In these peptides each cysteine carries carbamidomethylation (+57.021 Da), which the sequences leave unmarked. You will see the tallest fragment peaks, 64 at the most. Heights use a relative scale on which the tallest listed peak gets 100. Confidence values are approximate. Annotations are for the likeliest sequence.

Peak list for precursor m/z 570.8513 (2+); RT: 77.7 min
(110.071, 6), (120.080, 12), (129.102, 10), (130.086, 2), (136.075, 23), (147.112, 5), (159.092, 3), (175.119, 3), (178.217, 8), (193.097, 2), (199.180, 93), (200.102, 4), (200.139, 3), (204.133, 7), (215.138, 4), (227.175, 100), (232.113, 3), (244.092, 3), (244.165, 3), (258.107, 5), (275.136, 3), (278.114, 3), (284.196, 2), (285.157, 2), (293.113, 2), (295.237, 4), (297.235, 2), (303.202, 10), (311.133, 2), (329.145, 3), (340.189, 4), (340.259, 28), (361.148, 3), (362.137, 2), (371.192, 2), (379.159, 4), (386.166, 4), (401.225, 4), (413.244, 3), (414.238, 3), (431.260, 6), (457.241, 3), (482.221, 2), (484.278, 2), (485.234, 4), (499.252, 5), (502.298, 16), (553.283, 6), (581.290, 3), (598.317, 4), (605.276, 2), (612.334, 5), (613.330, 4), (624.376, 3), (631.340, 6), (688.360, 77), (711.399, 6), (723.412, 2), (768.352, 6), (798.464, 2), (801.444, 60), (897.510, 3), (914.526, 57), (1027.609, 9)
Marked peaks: 147.112: y1 +K, 204.133: y2 +G, 303.202: y3 +V, 431.260: y4 +Q, 502.298: y5 +A, 631.340: y6 +E, 688.360: y7 +G, 801.444: y8 +L, 401.225: y8^2+, 914.526: y9 +L, 1027.609: y10 +L, 227.175: b2 +IL, 340.259: b3 +L, 129.102: y1-H2O, 130.086: y1-NH3, 613.330: y6-H2O, 199.180: a2, 200.102: int AQ, 258.107: int GEA, 284.196: int LLG, 285.157: int QVG, 311.133: int EAQ-H2O, 329.145: int EAQ, 371.192: int LGEA, 386.166: int GEAQ
Peptide matches:
1. ILLLGEAQVGK, 0.99
Mods: none | Backbone bonds with an ion: 10 of 10 | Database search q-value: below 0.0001 | Protein: Mitochondrial Rho GTPase 2 (RHOT2, Q8IXI1) | Location: 7-17 | Residues whose order the peaks leave open: none

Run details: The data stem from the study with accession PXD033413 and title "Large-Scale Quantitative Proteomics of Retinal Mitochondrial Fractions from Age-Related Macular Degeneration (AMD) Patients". The sample was sourced from Homo sapiens. Sample details: material: retinal pigment epithelium, organelle-enriched fraction; clinical group: early AMD (Minnesota Grading System stage 2). Protease for the digest: trypsin. Measurements were performed with Orbitrap Fusion Lumos as the instrument.